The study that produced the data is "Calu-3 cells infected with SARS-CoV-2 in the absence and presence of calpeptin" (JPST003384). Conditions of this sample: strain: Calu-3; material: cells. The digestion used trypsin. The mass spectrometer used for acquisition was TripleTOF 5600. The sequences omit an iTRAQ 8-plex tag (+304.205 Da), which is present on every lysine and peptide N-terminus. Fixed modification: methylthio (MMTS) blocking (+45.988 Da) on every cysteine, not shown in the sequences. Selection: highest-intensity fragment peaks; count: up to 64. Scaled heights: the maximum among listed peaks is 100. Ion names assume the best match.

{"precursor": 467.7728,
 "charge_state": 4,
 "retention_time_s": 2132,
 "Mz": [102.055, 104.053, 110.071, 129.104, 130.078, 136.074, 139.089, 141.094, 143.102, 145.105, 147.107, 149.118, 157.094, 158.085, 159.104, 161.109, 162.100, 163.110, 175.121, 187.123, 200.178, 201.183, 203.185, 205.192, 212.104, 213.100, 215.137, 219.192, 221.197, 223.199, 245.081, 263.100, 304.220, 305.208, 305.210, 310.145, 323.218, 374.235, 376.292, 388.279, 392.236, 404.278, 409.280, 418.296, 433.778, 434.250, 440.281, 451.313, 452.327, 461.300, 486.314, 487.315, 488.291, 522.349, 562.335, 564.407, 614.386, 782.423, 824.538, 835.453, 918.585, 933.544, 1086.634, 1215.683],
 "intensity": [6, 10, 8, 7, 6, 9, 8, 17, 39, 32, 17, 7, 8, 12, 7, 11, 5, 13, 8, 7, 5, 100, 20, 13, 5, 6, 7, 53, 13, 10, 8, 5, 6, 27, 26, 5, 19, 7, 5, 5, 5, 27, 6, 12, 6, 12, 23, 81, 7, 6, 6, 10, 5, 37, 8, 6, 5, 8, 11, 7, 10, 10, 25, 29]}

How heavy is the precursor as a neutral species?
(m/z − 1.00728) × 4 = 1867.062 Da.

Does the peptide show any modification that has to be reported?
Modifications to report: none.

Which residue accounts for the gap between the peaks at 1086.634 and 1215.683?
Taking the difference yields 129.049, in agreement with glutamate (E), residue mass 129.043.

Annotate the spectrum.
451.31 -> y1 +K | 522.35 -> y2 +A | 782.42 -> y4 +EM | 392.24 -> b1 +S | 824.54 -> b2 +K | 486.31 -> b3++ +F | 1086.63 -> b4 +D | 1215.68 -> b5 +E | 102.06 -> immonium E | 104.05 -> immonium M | 305.21 -> whole tag

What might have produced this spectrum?
SKFDEMAK, 90% / SKFEDMAK, 10%
More than one peptide fits the precursor and some of the fragments.

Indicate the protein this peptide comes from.
High mobility group protein B3 (HMGB3, O15347), residues 58 to 65.

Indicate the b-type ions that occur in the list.
b1, b2, b3, b4 and b5.

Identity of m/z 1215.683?
m/z 1215.683, ion b5, the first 5 residues (SKFDE), charge 1+.